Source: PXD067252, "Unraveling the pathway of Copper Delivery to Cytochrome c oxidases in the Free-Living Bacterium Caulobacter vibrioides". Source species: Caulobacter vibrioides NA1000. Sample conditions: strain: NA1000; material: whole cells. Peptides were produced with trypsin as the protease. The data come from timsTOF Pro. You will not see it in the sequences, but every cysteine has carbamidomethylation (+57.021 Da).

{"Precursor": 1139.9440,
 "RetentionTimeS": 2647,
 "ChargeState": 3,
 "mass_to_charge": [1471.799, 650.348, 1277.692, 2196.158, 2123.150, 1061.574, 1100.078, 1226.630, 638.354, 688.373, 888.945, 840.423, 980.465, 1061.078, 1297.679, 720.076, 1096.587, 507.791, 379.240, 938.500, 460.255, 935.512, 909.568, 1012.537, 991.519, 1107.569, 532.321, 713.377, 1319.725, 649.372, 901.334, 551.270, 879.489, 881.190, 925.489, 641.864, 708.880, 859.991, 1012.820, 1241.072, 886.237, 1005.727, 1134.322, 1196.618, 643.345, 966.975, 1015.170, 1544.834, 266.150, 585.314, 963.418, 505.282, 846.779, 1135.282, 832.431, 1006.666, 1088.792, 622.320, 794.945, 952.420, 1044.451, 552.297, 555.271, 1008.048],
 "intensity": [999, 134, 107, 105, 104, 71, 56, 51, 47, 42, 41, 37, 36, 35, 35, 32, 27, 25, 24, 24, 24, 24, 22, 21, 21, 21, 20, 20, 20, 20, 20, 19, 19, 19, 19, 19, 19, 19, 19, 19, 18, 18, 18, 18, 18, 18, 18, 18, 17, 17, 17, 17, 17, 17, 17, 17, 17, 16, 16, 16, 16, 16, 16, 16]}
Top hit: TLADLQAAATAQAAPPLAGDVPPPPAPPADPAVAFK (prob. 60%); another sequence or form (prob. 40%)
Measured neutral mass: 3416.810 Da
Peak identities: 1012.537 = y10, 1277.692 = y13 +PPA, 1471.799 = y15 +PP, 1061.078 = y22^2+, 1096.587 = y23^2+ +A, 713.377 = b7, 1226.630 = b13, 1297.679 = b14 +A, 938.500 = b10-H2O, 2123.150 = b23-H2O, 266.150 = int. APP, 460.255 = int. PPPPA, 1061.574 = y22^2+ isotope